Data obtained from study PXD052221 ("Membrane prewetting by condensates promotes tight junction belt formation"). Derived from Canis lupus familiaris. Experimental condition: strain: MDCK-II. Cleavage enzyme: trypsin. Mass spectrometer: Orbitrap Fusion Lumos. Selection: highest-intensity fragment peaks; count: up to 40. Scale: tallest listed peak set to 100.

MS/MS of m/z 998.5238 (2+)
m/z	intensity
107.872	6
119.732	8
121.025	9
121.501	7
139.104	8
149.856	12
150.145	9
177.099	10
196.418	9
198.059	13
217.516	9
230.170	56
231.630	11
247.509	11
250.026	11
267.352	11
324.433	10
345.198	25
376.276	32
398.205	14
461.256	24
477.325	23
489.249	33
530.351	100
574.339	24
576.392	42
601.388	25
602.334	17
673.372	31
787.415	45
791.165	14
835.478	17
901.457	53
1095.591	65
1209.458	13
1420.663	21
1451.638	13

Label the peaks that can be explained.
y_8 = 1095.591 | cleaved tag = 230.170 | b_7 = 901.457 | b_6 = 787.415 | y_3 = 576.392 | b_3 = 489.249 | y_1 = 376.276 | b_5 = 673.372 | b_1 = 345.198 | a_3 = 461.256 | a_4 = 574.339 | y_2 = 477.325 | b_12 = 1420.663 | y_6 = 835.478 | b_4 = 602.334

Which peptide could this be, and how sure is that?
1. [+229.1629]-DGSLANNPYSGDVTK[+229.1629] (0.99)